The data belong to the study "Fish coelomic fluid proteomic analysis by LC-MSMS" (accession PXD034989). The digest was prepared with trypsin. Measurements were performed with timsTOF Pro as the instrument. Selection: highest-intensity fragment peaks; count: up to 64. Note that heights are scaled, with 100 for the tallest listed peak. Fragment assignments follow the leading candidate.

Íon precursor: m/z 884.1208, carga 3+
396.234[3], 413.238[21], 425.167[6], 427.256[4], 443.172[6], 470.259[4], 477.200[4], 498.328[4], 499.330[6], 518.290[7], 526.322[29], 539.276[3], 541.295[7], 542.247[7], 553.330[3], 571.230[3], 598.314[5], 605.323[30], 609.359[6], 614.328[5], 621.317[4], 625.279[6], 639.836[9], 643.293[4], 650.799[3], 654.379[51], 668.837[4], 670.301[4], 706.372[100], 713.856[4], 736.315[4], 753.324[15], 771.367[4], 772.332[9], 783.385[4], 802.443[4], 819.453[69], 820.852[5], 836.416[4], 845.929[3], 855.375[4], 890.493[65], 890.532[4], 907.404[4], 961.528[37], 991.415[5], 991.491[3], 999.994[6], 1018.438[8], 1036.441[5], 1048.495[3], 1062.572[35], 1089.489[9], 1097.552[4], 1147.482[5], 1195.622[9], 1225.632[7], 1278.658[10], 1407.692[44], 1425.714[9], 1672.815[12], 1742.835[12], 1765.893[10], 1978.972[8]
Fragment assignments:
mz,ion
518.290,y(4)
605.323,y(5)
706.372,y(6)
819.453,y(7)
890.493,y(8)
961.528,y(9)
1062.572,y(10)
1225.632,y(11)
413.238,b(4)
526.322,b(5)
654.379,b(6)
1195.622,b(11)
1425.714,b(13)
668.837,y(12)-H2O^2+
1278.658,b(12)-H2O
1407.692,b(13)-H2O
1742.835,b(16)-H2O
498.328,a(5)
470.259,internal-VEIQ
542.247,internal-PTDEV
643.293,internal-PTDEVT
Leading candidate: LAVEIQPTDEVTEYTAAITSETLR (0.99)
Mods: none
Elemental formula: C115H188N28O43
Theoretical neutral mass: 2649.3385 Da
Error: +0.8 ppm
Cleavages seen: 12 of 23
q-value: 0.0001
Stretches of unproven order: L1-E4, P7-V11, T12-E13, E21-R24